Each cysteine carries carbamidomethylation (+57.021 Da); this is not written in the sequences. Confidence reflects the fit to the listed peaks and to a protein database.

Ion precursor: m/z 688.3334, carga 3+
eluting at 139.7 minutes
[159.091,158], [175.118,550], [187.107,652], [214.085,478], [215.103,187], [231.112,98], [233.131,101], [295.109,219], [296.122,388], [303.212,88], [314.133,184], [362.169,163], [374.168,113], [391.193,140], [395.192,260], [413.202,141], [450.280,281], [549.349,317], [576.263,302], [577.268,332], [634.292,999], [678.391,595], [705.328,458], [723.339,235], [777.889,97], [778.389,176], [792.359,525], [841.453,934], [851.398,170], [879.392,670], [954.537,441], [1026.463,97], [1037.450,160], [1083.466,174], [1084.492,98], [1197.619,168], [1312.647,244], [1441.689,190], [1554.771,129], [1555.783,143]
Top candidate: DVFM[+15.9949]LEDNELYEVFKR [0.99]
Calculated monoisotopic mass: 2061.9717 Da
Precursor error: +3.2 ppm
Share of listed intensity explained: 47%
Cleavages seen: 13 of 15
Measured neutral mass: 2061.978 Da
Residues whose order the peaks leave open: D1-V2, N8-E9
Peaks accounted for: {"175.12": "y1+", "187.11": "a2+", "215.10": "b2+", "295.11": "int(FM[+15.9949])", "303.21": "y2+", "362.17": "b3+", "450.28": "y3+", "549.35": "y4+", "678.39": "y5+", "777.89": "y12++", "778.39": "y12++ isotope", "841.45": "y6+", "954.54": "y7+", "1197.62": "y9+", "1312.65": "y10+", "1441.69": "y11+", "1554.77": "y12+", "1555.78": "y12+ isotope"}

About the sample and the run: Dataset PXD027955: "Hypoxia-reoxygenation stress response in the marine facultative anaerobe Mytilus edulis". The sample was obtained from Mytilus edulis. Experimental condition: material: digestive gland mitochondria; extract: phosphoprotein enrichment; treatment: hypoxia-reoxygenation (10 min anoxia, 15 min reoxygenation). The peptides result from digestion with trypsin. Spectra were acquired on Q Exactive.